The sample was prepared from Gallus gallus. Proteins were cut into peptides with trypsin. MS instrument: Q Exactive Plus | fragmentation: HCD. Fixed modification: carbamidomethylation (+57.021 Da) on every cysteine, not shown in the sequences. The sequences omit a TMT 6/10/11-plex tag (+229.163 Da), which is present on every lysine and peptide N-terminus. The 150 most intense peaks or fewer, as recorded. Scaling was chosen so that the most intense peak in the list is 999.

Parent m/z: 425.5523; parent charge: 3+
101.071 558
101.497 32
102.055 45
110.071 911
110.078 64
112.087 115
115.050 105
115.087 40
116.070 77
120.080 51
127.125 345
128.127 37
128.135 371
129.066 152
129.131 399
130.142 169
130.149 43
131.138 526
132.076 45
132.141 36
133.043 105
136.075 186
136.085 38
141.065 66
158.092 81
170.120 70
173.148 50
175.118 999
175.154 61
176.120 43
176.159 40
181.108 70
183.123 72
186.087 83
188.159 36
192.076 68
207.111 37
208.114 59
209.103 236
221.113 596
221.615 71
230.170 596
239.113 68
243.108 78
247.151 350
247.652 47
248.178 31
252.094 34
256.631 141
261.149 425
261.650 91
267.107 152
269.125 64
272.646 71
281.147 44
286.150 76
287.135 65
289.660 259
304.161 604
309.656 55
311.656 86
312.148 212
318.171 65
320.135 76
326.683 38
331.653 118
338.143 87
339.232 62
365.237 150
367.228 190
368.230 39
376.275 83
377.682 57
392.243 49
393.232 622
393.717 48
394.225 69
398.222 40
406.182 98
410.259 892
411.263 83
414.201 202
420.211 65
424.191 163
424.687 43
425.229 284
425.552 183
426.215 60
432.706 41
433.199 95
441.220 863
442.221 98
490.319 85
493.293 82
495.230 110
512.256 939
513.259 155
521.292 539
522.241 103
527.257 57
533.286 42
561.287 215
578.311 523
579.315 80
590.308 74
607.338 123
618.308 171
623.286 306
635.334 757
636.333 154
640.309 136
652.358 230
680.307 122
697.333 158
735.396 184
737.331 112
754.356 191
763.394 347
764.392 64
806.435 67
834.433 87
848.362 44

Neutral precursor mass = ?
M = (m/z − 1.00728) × 3 = 1273.635 Da.

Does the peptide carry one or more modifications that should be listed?
No, there is none to report.

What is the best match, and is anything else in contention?
#1 YQGGQAHER 0.99

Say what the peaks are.
101.071 = Imm-Q, 102.055 = Imm-E, 110.071 = Imm-H, 112.087 = Imm-R-NH3, 115.050 = internal GG, 127.125 = tag reporter, 128.127 = tag reporter, 128.135 = tag reporter, 129.131 = tag reporter, 130.142 = tag reporter, 131.138 = tag reporter, 132.141 = tag reporter 13C, 136.075 = Imm-Y, 158.092 = y1-NH3, 175.118 = y1, 176.120 = y1 13C, 181.108 = internal AH-CO, 186.087 = internal QG, 209.103 = internal AH, 221.113 = y3^2, 221.615 = y3^2 13C, 230.170 = tag ion, 239.113 = internal HE-CO, 243.108 = internal QGG, 256.631 = y4^2, 267.107 = internal HE, 286.150 = y2-H2O, 287.135 = y2-NH3, 304.161 = y2, 311.656 = y5-H2O^2, 312.148 = y5-NH3^2, 320.135 = internal AHE-H2O, 338.143 = internal AHE, 365.237 = a1, 377.682 = y7^2, 393.232 = b1, 425.552 = parent^3, 432.706 = y8-H2O^2, 433.199 = y8-NH3^2, 441.220 = y3, 442.221 = y3 13C, 493.293 = a2, 495.230 = y4-NH3, 512.256 = y4, 513.259 = y4 13C, 521.292 = b2, 561.287 = b3-NH3, 578.311 = b3, 579.315 = b3 13C, 607.338 = a4, 618.308 = b4-NH3, 623.286 = y5-NH3, 635.334 = b4, 636.333 = b4 13C, 640.309 = y5, 680.307 = y6-NH3, 697.333 = y6, 735.396 = a5, 737.331 = y7-NH3, 754.356 = y7, 763.394 = b5, 764.392 = b5 13C, 806.435 = a6, 834.433 = b6

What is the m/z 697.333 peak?
m/z 697.333 = y6; the last 6 residues (GQAHER), charge 1+.